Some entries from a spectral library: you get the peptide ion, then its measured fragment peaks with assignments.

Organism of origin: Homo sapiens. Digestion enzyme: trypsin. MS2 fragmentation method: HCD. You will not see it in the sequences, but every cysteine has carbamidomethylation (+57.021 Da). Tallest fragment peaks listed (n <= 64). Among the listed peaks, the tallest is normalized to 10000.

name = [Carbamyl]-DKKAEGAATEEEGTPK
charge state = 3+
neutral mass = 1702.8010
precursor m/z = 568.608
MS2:
129.102   5010 <y1-H2O>
131.045   652 <a1>
145.097   455 <int AT-CO>
147.113   1353 <y1>
155.081   782 <int AT-H2O>
159.040   743 <b1>
173.092   1082 <int AT>
203.102   1752 <int TE-CO>
213.087   1016 <int TE-H2O>
226.118   1068 <int AAT-H2O>
226.155   1813 <y2-H2O>
231.097   1851 <int TE>
240.134   535
241.082   959 <int EE-H2O>
244.129   656 <int AAT>
244.165   10000 <y2>
258.108   457 <int AEG>
259.092   521 <int EE>
270.108   635 <b2-NH3>
315.164   509
336.687   1168
345.213   804 <y3>
349.676   497
350.684   645
358.190   1014
360.140   591 <int TEE>
372.186   499 <b7 2+>
372.205   1012
377.197   505
384.224   2156 <y4-H2O>
386.202   754 <int KAEG>
393.708   1398
399.150   560
402.234   1810 <y4>
445.707   492 <y8 2+>
457.239   895
469.239   493 <b4-NH3>
486.266   497 <b4>
513.266   1002 <y5-H2O>
528.195   453
528.278   526
531.276   2747 <y5>
542.599   511
548.268   692
585.334   1255
615.309   457 <b5>
629.244   475
642.308   1870 <y6-H2O>
656.370   840
660.319   4756 <y6>
666.329   1410
700.367   714
726.341   596 <b7-NH3>
730.377   1111
743.365   1199 <b7>
771.346   1573 <y7-H2O>
771.408   494
789.361   4583 <y7>
794.895   551
814.403   862 <b8>
872.392   1055 <y8-H2O>
890.408   3916 <y8>
943.436   770 <y9-H2O>
961.446   1185 <y9>
END
How sure: firm

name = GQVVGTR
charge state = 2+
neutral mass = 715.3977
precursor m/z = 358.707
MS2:
129.066   1015
141.066   621
152.035   762
158.093   529 <a2>
169.061   3213 <b2-NH3>
171.150   419 <int VV-CO>
175.120   887 <y1>
183.100   341
183.113   333
186.088   7344 <b2>
199.145   208 <int VV>
216.633   247 <y4 2+>
223.108   198
240.135   866
254.126   281
257.160   108 <a3>
259.141   195 <y2-NH3>
268.130   416 <b3-NH3>
276.167   222 <y2>
285.156   1266 <b3>
298.152   176
316.162   493 <y3-NH3>
321.191   286 <y6-H2O 2+>
333.189   4043 <y3>
339.204   313
341.187   179
341.681   232
415.231   346 <y4-NH3>
432.258   8569 <y4>
514.302   180 <y5-NH3>
531.327   10000 <y5>
642.357   475 <y6-NH3>
END
How sure: firm

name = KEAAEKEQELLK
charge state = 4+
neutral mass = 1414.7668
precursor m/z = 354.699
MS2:
129.066   417
129.103   10000 <y1-H2O>
130.050   768
130.087   3928 <y1-NH3>
147.113   5423 <y1>
155.118   1006
195.113   1734
197.166   356
199.181   1080
201.087   440 <int EA>
205.098   396
212.139   355
213.124   426
222.124   1431
223.108   421
240.099   870
240.135   4841 <b2-H2O>
241.082   503
241.119   790 <b2-NH3>
242.186   1112 <y2-H2O>
243.171   334 <y2-NH3>
258.145   2143 <b2>
260.197   4154 <y2>
267.000   1450
268.979   827
285.010   4366
293.160   354
294.144   547
306.146   632
311.172   2866 <b3-H2O>
312.157   796 <b3-NH3>
323.173   443
329.183   4921 <b3>
351.167   1481
352.117   400
369.178   1038
373.282   2231 <y3>
382.210   579 <b4-H2O>
383.196   321 <b4-NH3>
386.203   313 <b10 3+>
400.221   1475 <b4>
419.191   385
440.216   469
480.211   551
484.316   759 <y4-H2O>
497.234   424
498.224   431
502.327   456 <y4>
511.251   754 <b5-H2O>
512.244   331
515.245   352 <int EKEQ>
528.280   469
529.264   1583 <b5>
546.291   849
609.252   331
613.367   389
640.295   474
657.349   332
706.378   619
724.389   538
741.421   544 <y6-H2O>
742.409   317
759.431   603 <y6>
768.386   715 <b7-H2O>
END
How sure: firm